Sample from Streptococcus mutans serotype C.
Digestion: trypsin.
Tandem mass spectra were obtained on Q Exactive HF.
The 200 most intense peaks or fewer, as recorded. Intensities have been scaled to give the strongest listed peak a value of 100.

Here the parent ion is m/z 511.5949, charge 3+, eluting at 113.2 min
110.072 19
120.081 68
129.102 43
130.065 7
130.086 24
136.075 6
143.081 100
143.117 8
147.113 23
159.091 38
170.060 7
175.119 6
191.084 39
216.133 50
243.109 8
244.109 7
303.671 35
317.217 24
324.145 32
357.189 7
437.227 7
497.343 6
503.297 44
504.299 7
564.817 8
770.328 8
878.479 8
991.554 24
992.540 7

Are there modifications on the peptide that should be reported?
No modifications to list.

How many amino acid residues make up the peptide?
12 residues long.

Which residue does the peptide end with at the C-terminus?
It is lysine (K).

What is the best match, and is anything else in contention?
SMWHLDFIWGLK
Conf.: 99%

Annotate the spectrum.
147.113 -> y1, 317.217 -> y3, 503.297 -> y4, 878.479 -> y7, 991.554 -> y8, 564.817 -> y9++, 770.328 -> b6, 129.102 -> y1-H2O, 130.086 -> y1-NH3, 191.084 -> a2, 244.109 -> int(WG), 324.145 -> int(WH), 437.227 -> int(WHL), 110.072 -> H immonium, 120.081 -> F immonium, 159.091 -> W immonium, 504.299 -> y4 isotope

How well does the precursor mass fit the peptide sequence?
Referenced to the computed m/z of 511.5955, the error is -1.1 ppm.